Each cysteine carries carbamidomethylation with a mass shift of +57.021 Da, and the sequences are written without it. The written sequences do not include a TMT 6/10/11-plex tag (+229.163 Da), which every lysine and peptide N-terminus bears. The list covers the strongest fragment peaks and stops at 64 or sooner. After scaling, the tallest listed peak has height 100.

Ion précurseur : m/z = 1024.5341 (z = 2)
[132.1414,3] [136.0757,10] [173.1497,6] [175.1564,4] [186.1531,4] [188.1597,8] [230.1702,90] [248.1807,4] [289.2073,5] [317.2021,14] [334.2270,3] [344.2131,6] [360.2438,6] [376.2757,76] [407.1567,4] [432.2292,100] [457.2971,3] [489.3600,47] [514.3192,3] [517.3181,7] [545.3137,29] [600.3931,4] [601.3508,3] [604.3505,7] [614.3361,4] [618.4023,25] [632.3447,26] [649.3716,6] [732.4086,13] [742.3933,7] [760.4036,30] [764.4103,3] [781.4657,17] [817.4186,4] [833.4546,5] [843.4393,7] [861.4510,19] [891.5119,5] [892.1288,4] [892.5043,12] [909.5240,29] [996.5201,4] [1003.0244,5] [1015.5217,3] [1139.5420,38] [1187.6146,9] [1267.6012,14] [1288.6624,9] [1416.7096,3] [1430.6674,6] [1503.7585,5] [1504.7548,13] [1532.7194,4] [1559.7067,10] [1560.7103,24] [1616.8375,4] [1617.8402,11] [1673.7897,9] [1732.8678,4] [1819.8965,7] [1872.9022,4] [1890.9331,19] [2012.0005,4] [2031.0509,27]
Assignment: SDLSQTYDQYEIK
Estimated confidence: 0.99
Modifications: only the fixed ones
Calculated monoisotopic mass: 2047.0515 Da
Mass error: +1.0 ppm
Bond coverage: 11 of 12
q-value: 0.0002
Neutral mass: 2047.054 Da
Order not fixed by the main ion series: Y7-D8
Marked peaks:
mz,ion
136.0757,Imm-Y
230.1702,cleaved tag
289.2073,a1
317.2021,b1
376.2757,y1
407.1567,YDQ internal
432.2292,b2
489.3600,y2
517.3181,a3
545.3137,b3
600.3931,y3-H2O
604.3505,a4
614.3361,b4-H2O
618.4023,y3
632.3447,b4
732.4086,a5
742.3933,b5-H2O
760.4036,b5
781.4657,y4
833.4546,a6
843.4393,b6-H2O
861.4510,b6
891.5119,y5-H2O
892.5043,y5-NH3
909.5240,y5
1015.5217,p-H2O++
1139.5420,b8
1187.6146,y7
1267.6012,b9
1288.6624,y8
1416.7096,y9
1430.6674,b10
1503.7585,y10
1559.7067,b11
1616.8375,y11

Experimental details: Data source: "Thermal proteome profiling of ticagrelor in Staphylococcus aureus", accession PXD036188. Origin (species): Staphylococcus aureus. Cells or lysate treated with ticagrelor doses, heated across a temperature range; soluble protein collected, processed by modified SP3, trypsin-digested, TMT-labelled, analysed by shotgun LC-MS/MS on a Q Exactive Orbitrap. Experimental condition: tmt mix: ticagrelor doses and temperatures (2D thermal proteome profiling). The proteins had been digested by trypsin. Analysis was carried out on Q Exactive.